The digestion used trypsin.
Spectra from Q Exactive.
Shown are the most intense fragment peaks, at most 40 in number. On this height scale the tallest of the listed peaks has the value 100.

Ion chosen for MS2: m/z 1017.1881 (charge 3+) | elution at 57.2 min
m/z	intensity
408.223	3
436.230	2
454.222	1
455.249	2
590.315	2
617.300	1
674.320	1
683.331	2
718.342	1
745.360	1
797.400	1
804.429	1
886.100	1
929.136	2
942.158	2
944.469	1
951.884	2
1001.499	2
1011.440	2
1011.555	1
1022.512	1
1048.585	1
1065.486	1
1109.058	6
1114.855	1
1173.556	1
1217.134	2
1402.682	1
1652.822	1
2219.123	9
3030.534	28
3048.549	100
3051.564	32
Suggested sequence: EPQVYTLPPSREEMTKN(deam)Q(deam)VSLTC(cam)LVK, possible, 60%
Neutral mass: 3048.542 Da
Fragment assignments: 1048.59 (y9), 1652.82 (y14), 2219.12 (y19), 1217.13 (y21^2+), 454.22 (b4), 617.30 (b5), 718.34 (b6), 1001.50 (b17^2+), 1402.68 (b24^2+), 436.23 (b4-18)